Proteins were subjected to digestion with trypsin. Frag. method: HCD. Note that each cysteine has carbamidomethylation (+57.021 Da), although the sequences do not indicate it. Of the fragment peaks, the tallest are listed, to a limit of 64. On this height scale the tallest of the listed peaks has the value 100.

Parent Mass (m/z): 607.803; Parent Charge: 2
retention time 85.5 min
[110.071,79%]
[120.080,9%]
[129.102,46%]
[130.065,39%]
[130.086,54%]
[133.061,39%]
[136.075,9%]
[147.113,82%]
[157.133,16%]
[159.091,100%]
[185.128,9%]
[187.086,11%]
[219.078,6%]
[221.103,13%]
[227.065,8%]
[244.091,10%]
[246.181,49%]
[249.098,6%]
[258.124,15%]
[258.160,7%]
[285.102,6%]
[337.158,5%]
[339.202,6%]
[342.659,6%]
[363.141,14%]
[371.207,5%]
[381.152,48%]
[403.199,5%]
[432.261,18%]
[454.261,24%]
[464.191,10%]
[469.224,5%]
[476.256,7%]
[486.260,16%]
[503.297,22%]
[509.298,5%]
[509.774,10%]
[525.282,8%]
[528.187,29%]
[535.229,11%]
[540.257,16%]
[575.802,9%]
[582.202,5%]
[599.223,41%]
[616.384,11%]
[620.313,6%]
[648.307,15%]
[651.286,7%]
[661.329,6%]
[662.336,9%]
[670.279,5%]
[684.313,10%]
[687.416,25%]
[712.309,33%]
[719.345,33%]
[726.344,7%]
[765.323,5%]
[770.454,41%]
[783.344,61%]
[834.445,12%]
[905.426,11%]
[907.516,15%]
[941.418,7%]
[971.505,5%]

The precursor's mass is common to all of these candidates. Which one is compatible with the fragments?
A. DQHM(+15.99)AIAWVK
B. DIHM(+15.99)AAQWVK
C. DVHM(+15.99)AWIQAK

Candidate A. Match counts for b and y ions: 14 for A, 4 for B and 1 for C.

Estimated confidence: 0.99
Assigned peaks:
Imm-H 110.071
y1-H2O 129.102
y1-NH3 130.086
y1 147.113
int AI-CO 157.133
Imm-W 159.091
int AI 185.128
int M(+15.99)A 219.078
b2-NH3 227.065
b2 244.091
y2 246.181
int AW 258.124
int HM(+15.99) 285.102
b3-H2O 363.141
int IAW 371.207
b3 381.152
int M(+15.99)AIA 403.199
y3 432.261
y8-CH4SO^2+ 454.261
b4-CH4SO 464.191
int HM(+15.99)AI 469.224
y8^2+ 486.260
y4 503.297
b4 528.187
b5-CH4SO 535.229
p-CH4SO^2+ 575.802
b5-NH3 582.202
b5 599.223
y5 616.384
b6-CH4SO 648.307
a6 684.313
y6 687.416
b6 712.309
b7-CH4SO 719.345
y7-CH4SO 770.454
b7 783.344
b8-CH4SO 905.426
y8-CH4SO 907.516
y8 971.505